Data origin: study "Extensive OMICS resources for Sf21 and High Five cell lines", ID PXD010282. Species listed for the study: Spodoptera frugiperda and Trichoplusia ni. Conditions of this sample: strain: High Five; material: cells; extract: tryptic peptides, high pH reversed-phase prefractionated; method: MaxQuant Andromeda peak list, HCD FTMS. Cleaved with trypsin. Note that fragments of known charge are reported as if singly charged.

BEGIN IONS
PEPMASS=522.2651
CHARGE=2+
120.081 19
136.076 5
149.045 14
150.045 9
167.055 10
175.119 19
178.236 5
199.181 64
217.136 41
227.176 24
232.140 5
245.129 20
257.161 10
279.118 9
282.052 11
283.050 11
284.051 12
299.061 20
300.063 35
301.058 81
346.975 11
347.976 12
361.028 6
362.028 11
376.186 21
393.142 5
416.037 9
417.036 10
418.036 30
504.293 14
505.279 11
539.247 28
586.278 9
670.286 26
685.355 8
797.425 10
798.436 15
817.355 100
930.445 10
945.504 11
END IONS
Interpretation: LLFMYNDK
Estimated probability: 0.99
Mods: none
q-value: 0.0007
Measured neutral mass: 1042.516 Da
Order not shown by the fragments: N6-K8
Peak labels: 120.081 F immonium | 136.076 Y immonium | 199.181 a2+ | 227.176 b2+ | 376.186 y3+ | 393.142 YND internal | 505.279 b4+ | 539.247 y4+ | 670.286 y5+ | 817.355 y6+ | 930.445 y7+